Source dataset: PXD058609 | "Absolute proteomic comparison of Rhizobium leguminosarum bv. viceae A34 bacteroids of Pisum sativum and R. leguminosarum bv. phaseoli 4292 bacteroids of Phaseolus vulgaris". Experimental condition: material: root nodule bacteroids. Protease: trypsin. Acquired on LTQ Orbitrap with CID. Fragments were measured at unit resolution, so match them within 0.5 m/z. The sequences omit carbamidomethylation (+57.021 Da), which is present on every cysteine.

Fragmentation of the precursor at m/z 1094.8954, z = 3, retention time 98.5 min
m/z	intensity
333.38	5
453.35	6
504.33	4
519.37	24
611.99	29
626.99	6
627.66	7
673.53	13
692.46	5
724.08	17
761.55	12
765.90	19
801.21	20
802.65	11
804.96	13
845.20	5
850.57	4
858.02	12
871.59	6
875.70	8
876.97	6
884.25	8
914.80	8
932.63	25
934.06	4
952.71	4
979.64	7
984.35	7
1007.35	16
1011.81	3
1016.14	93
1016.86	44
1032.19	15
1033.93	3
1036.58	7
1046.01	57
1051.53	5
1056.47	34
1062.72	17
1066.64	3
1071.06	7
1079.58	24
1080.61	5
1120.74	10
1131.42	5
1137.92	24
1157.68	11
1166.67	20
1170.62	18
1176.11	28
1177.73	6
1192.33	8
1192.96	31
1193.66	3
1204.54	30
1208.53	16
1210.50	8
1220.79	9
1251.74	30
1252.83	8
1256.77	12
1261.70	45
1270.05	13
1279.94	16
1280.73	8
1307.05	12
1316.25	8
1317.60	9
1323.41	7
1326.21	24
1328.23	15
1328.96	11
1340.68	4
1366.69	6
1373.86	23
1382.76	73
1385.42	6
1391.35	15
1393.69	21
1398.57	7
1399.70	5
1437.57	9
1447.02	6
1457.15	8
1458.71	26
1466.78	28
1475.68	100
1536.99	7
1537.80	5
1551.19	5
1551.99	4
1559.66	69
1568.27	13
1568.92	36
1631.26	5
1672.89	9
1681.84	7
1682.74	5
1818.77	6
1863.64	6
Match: FASGAEATQ(deam)KM(ox)LPPILETTSLFGNELWWK
Reliability: 65%
Measured neutral mass: 3281.664 Da
What each peak is:
y2: 333.38
y3: 519.37
y5: 761.55
y6: 875.70
y7: 932.63
y8: 1079.58
y9: 1192.96
y10: 1279.94
y17^2: 1016.14
y20^2: 1210.50
y22^3: 884.25
y28^2: 1568.27
b12^2: 626.99
b14^2: 724.08
b16: 1672.89
b22^2: 1176.11
b23^2: 1204.54
b24^2: 1261.70
b25^2: 1326.21
b26^2: 1382.76
b27^2: 1475.68
y8-NH3: 1062.72
y17-H2O^2: 1007.35
b26-H2O^2: 1373.86
b27-H2O^2: 1466.78
b20^2 or y28^3: 1046.01
y8 13C: 1080.61